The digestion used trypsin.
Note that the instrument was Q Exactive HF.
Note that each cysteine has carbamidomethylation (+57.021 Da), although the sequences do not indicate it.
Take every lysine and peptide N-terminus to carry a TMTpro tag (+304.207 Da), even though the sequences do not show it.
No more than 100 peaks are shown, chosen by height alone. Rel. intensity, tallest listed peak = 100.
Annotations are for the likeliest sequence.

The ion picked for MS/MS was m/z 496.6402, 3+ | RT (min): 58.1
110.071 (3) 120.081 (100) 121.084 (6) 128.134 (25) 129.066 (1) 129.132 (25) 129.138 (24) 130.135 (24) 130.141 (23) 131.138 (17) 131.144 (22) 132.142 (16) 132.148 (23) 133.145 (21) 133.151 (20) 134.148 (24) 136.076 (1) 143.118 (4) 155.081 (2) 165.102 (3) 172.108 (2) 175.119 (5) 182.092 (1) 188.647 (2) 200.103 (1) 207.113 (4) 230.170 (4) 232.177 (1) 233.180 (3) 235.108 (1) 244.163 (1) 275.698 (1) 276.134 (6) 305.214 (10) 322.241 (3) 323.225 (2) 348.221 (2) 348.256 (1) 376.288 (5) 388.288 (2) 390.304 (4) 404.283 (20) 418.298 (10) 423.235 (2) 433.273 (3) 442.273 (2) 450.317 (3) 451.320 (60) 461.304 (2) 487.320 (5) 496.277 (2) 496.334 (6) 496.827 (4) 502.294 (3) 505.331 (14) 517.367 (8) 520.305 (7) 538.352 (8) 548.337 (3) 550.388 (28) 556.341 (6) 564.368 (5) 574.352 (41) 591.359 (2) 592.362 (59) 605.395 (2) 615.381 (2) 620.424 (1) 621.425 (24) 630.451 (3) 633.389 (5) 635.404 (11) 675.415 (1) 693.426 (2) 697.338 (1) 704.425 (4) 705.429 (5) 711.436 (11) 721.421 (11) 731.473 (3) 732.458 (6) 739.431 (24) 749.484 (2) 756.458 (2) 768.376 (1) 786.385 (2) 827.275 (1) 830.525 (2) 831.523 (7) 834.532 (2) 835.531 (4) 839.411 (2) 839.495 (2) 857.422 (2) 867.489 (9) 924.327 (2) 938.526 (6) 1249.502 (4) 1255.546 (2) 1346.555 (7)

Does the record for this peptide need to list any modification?
No, nothing to report.

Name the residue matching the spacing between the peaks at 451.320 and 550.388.
Gap: 99.068 | Match: valine (V) | Residue mass: 99.068

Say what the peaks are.
120.081 [imm. F]; 121.084 [imm. F M+1]; 128.134 [reporter ion]; 129.132 [reporter ion]; 129.138 [reporter ion]; 130.135 [reporter ion]; 130.141 [reporter ion]; 131.138 [reporter ion]; 131.144 [reporter ion]; 132.142 [reporter ion]; 132.148 [reporter ion]; 133.145 [reporter ion]; 133.151 [reporter ion]; 134.148 [reporter ion]; 172.108 [int(QA-CO)]; 200.103 [int(QA)]; 207.113 [int(SF-CO)]; 235.108 [int(SF)]; 275.698 [y2^2]; 276.134 [int(FQ)]; 305.214 [cleaved tag]; 376.288 [a1]; 404.283 [b1]; 451.320 [y1]; 487.320 [b2-H2O]; 505.331 [b2]; 550.388 [y2]; 564.368 [a3]; 574.352 [b3-H2O]; 592.362 [b3]; 621.425 [y3]; 711.436 [a4]; 721.421 [b4-H2O]; 731.473 [y4-H2O]; 732.458 [y4-NH3]; 739.431 [b4]; 749.484 [y4]; 839.495 [a5]; 867.489 [b5]; 938.526 [b6]

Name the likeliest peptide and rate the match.
#1 VTSFQAVK, 99%

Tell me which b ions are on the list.
b1, b2, b3, b4, b5 and b6.